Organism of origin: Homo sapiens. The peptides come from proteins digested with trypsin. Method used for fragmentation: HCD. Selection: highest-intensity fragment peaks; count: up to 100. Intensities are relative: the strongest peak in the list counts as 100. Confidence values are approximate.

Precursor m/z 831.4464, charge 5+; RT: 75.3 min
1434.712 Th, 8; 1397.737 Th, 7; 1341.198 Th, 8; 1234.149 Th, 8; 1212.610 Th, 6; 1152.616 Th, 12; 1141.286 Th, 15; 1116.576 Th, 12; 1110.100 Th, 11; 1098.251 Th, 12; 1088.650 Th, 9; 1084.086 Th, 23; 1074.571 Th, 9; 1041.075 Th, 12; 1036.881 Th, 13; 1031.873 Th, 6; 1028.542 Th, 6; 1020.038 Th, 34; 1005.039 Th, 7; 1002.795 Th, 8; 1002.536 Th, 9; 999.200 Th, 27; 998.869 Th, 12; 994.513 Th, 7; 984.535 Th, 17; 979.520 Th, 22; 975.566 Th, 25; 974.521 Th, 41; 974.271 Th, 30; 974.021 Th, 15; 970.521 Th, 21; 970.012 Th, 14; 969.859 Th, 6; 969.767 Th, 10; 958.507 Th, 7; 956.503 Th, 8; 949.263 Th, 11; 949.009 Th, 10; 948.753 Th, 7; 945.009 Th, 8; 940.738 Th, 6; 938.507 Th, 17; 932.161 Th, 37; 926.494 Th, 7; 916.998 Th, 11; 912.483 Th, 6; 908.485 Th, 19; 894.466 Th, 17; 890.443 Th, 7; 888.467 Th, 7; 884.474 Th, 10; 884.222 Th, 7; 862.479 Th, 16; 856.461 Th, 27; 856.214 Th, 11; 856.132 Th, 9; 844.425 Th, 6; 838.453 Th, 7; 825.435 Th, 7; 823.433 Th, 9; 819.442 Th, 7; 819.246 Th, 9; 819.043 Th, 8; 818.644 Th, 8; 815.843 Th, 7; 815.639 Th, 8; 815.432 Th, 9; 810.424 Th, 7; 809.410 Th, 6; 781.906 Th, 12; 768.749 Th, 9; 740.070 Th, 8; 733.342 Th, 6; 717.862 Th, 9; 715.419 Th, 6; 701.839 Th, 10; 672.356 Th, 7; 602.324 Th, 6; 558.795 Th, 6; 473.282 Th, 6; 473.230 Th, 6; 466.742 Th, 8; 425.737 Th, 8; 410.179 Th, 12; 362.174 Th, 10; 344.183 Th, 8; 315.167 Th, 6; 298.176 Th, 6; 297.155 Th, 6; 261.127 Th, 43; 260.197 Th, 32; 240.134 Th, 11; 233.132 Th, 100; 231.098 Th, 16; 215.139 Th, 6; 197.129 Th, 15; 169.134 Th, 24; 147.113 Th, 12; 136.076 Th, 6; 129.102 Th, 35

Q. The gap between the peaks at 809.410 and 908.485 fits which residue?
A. The gap is 99.075, which matches valine (V), residue mass 99.068.

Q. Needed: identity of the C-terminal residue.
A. K (lysine).

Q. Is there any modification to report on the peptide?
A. Yes. Modification(s): oxidation on M1.

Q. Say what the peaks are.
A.
- y1 +K, 147.113
- y2 +L, 260.197
- y6, 809.410
- y7 +V, 908.485
- y8 +A, 979.520
- y9 +H, 1116.576
- y9^2+, 558.795
- y12 +GNF, 1434.712
- y12^2+, 717.862
- y13^2+ +K, 781.906
- y14^2+ +I, 838.453
- y16^2+ +SL, 938.507
- y17^2+ +Y, 1020.038
- y18^2+ +K, 1084.086
- y19^2+ +H, 1152.616
- y19^3+, 768.749
- y20^2+ +Y, 1234.149
- y21^3+ +V, 856.132
- y22^2+ +D, 1341.198
- y22^3+, 894.466
- y23^2+ +I, 1397.737
- y23^3+, 932.161
- y24^3+ +I, 969.859
- y25^3+ +S, 998.869
- y26^3+ +N, 1036.881
- y27^3+ +L, 1074.571
- y28^3+ +A, 1098.251
- b2 +M[+15.9949]L, 261.127
- b3 +T, 362.174
- b6 +ELE, 733.342
- b8^2+ +KA, 466.742
- y1-18, 129.102
- y5-17^2+, 315.167
- b2-64, 197.129
- b3-64, 298.176
- b9-17, 1028.542
- a2, 233.132
- p-64^5+, 818.644
- internal-LT, 215.139
- internal-TE, 231.098
- internal-LTE, 344.183
- Imm-Y, 136.076
- y25^3+ isotope, 999.200

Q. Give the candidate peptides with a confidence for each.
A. M[+15.9949]LTELEKALNSIIDVYHKYSLIKGNFHAVYRDDLK
Match confidence: 0.99
Also possible: none close

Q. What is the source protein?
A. Protein S100-A8 (S100A8, P05109), residues 1 to 35.

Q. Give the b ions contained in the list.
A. b2, b3, b6 and b8.